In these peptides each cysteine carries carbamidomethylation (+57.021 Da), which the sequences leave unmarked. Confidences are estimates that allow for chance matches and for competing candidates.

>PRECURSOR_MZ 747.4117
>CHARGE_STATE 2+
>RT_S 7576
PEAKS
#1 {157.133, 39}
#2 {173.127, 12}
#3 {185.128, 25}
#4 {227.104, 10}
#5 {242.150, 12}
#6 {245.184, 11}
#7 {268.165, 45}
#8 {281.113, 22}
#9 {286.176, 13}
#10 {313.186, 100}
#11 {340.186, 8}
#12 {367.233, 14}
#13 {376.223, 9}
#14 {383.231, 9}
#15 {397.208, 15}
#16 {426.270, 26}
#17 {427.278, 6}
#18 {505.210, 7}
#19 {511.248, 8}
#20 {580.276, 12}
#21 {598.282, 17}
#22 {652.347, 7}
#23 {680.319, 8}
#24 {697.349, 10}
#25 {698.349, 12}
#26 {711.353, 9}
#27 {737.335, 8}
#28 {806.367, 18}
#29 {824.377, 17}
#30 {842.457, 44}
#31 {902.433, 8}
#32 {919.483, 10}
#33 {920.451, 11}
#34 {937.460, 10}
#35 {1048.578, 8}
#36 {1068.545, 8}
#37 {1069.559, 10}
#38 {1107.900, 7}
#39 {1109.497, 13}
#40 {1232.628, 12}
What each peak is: 245.184: y(2), 842.457: y(8), 1068.545: y(10), 185.128: b(2), 313.186: b(3), 426.270: b(4), 1048.578: b(10), 1232.628: b(12)-NH3, 157.133: a(2), 227.104: PE internal, 242.150: LQ internal, 268.165: PGL internal, 340.186: LPE internal, 397.208: EPGL internal, 511.248: PGLEN internal, 598.282: PGLENS internal
Candidates, best first:
- ALQLPEPGLENSLI - fairly high
Precursor mass error: -3.3 ppm | Matched intensity: 60% | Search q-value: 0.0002 | Precursor neutral mass: 1492.809 Da

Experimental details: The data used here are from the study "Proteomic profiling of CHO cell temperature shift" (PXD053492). The sample was taken from Cricetulus griseus. The sample: strain: CHO-K1 (monoclonal antibody producing); material: cells; medium: SFM-II; treatment: temperature shift to 31 °C. The proteins were cleaved with trypsin. MS/MS on Orbitrap Eclipse, fragmentation by HCD.